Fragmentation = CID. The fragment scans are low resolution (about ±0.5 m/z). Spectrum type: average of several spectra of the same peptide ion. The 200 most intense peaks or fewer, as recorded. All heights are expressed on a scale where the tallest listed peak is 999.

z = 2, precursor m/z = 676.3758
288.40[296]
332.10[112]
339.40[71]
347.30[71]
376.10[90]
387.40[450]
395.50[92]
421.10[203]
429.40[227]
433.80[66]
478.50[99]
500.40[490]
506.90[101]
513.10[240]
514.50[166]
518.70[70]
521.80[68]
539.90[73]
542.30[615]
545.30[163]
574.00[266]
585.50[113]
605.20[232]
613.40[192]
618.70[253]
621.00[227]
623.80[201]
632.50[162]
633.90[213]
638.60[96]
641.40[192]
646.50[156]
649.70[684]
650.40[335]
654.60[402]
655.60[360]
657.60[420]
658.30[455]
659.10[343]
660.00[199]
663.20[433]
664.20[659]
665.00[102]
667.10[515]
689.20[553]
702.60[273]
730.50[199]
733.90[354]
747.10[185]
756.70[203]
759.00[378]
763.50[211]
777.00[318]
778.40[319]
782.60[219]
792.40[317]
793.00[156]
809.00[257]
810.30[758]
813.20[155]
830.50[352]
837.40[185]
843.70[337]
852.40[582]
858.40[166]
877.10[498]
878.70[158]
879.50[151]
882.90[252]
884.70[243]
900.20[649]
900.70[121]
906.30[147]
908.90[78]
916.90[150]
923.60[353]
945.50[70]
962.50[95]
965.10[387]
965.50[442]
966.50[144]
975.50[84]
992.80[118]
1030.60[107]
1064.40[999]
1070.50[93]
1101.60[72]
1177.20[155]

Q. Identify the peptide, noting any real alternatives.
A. E(-18.01)AVM(+15.99)IFYLVLR
Match probability: 99%

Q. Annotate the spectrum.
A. 288.40: y2, 387.40: y3, 500.40: y4, 663.20: y5, 810.30: y6, 923.60: y7, 1070.50: y8, 585.50: y9^2, 621.00: y10^2, 542.30: b5, 689.20: b6, 852.40: b7, 965.50: b8, 1064.40: b9, 667.10: parent-H2O^2, 966.50: b8 13C

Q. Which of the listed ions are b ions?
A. b5, b6, b7, b8 and b9.